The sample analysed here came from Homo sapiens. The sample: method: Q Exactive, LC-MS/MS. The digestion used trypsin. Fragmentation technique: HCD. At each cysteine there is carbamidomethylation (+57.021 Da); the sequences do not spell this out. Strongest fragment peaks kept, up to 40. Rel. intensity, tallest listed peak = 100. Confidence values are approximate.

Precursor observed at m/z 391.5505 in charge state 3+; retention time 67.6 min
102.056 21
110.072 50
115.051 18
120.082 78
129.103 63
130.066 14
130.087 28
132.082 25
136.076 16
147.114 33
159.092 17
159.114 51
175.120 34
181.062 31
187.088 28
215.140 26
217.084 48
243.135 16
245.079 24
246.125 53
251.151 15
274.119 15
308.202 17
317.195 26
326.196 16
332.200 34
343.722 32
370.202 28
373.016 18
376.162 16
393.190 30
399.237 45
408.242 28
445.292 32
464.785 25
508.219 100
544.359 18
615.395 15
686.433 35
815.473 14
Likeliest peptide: DEIEAAVKAAR
P(correct): 99%
Molecular formula: C49H85N15O18 | Share of listed intensity explained: 34% | Cleavages seen: 8 of 10 | Protein: 2-aminomuconic semialdehyde dehydrogenase (ALDH8A1, Q9H2A2) | Location: 45-55 | Observed mass: 1171.630 Da
Fragment assignments:
- 102.06: E immonium
- 175.12: y1
- 217.08: a2
- 245.08: b2
- 308.20: y6^2+
- 317.20: y3
- 343.72: y7^2+
- 399.24: y8-H2O^2+
- 408.24: y8^2+
- 445.29: y4
- 464.79: y9^2+
- 544.36: y5
- 615.40: y6
- 686.43: y7
- 815.47: y8